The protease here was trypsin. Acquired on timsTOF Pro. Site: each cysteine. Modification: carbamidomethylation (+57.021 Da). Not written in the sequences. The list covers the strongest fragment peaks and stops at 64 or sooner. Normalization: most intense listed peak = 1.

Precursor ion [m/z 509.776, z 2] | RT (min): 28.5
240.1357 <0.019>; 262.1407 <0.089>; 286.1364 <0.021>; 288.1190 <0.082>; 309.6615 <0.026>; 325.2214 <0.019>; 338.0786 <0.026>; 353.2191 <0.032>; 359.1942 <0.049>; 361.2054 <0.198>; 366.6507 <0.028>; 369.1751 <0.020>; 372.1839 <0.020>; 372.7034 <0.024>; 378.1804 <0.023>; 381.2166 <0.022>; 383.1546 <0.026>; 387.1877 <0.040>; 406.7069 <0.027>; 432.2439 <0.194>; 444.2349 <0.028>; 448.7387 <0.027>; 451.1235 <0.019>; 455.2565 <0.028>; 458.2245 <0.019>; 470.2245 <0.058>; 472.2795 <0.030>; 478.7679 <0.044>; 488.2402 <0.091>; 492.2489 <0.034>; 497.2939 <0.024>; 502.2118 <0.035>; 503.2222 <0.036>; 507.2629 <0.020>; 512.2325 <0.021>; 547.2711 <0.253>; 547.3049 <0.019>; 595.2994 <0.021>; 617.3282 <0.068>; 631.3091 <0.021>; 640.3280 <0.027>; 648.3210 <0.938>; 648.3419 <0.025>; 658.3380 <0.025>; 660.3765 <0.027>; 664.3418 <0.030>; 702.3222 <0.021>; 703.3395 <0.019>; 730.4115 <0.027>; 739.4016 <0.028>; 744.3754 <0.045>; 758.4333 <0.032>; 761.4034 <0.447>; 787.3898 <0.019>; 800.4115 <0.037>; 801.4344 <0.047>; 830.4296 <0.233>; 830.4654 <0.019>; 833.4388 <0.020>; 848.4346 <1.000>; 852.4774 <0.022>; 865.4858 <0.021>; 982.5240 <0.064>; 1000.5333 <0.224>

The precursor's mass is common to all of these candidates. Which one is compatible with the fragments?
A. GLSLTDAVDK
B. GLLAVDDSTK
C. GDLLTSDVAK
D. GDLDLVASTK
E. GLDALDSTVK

Answer: A, GLSLTDAVDK. Count the b and y ions that match: 9 for A, 1 for B, 3 for C, 1 for D and 2 for E.

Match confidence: 99%
Fragment ions: 262.1407 y(2)+; 361.2054 y(3)+; 432.2439 y(4)+; 547.2711 y(5)+; 648.3210 y(6)+; 761.4034 y(7)+; 848.4346 y(8)+; 472.2795 b(5)+; 658.3380 b(7)+; 744.3754 y(7)-NH3+; 830.4296 y(8)-H2O+; 240.1357 b(3)-H2O+; 353.2191 b(4)-H2O+; 640.3280 b(7)-H2O+; 739.4016 b(8)-H2O+; 288.1190 internal TDA; 387.1877 internal TDAV